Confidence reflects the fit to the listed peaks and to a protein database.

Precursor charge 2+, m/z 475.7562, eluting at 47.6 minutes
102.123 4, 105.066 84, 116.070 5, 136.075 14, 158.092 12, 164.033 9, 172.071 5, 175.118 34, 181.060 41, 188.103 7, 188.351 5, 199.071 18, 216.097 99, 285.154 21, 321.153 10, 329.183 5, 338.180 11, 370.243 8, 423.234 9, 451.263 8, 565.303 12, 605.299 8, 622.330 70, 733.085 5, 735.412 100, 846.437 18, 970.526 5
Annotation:
175.118  y1
338.180  y2
451.263  y3
565.303  y4
622.330  y5
735.412  y6
216.097  b2
329.183  b3
158.092  y1-17
321.153  y2-17
605.299  y5-17
846.437  y7-17
199.071  b2-17
188.103  a2
172.071  internal-GN
285.154  internal-LGN
136.075  Imm-Y
Best candidate: SQLGNLYR
Estimated confidence: 99%
Also possible: none in contention
Elemental formula: C41H67N13O13
Monoisotopic mass: 949.4981 Da
Precursor mass error: -0.3 ppm
Share of listed intensity explained: 72%
Backbone bonds with an ion: 6 of 7
Source protein: Nuclear transport factor 2 (DASC09_054210, A0AAV5QTQ3)
Neutral mass: 949.498 Da
Order taken from the database: S1-Q2

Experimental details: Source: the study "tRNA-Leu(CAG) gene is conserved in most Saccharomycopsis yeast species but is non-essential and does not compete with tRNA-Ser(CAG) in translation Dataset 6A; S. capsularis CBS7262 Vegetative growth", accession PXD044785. The sample comes from Saccharomycopsis capsularis. Conditions of this sample: strain: CBS7262; material: cells; time: vegetative growth, 3 days; medium: YPD agar. The protease here was trypsin. Acquired on Q Exactive with HCD.